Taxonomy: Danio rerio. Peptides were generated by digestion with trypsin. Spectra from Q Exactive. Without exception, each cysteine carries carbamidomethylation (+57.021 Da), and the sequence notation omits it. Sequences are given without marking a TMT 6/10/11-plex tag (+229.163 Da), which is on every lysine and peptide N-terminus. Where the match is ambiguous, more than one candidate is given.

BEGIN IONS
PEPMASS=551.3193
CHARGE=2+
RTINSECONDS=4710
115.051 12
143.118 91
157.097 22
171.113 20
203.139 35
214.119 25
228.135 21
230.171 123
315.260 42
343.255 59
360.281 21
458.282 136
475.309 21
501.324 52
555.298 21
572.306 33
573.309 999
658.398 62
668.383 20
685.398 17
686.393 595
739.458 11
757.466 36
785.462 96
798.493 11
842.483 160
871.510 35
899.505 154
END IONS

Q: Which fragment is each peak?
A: int. GG (115.051), int. GL-CO (143.118), int. VG (157.097), int. GL (171.113), y2 (203.139), int. VGG (214.119), int. GGL (228.135), whole tag (230.171), a1 (315.260), b1 (343.255), b2 (458.282), b3-H2O (555.298), b3 (573.309), a4 (658.398), b4-H2O (668.383), b4 (686.393), a5 (757.466), b5 (785.462), b6 (842.483), a7 (871.510), b7 (899.505)

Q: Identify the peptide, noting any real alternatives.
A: IDDLVGGLA
Certainty: confident, 99%

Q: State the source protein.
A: Hemoglobin subunit alpha (hbaa1, Q90487), residues 75 to 83 (other genes whose proteins hold it: 1).

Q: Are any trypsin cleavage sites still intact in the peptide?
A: The peptide contains none.

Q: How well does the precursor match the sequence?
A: Expected m/z 551.3213; deviation -3.6 ppm.

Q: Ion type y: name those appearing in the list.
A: y2.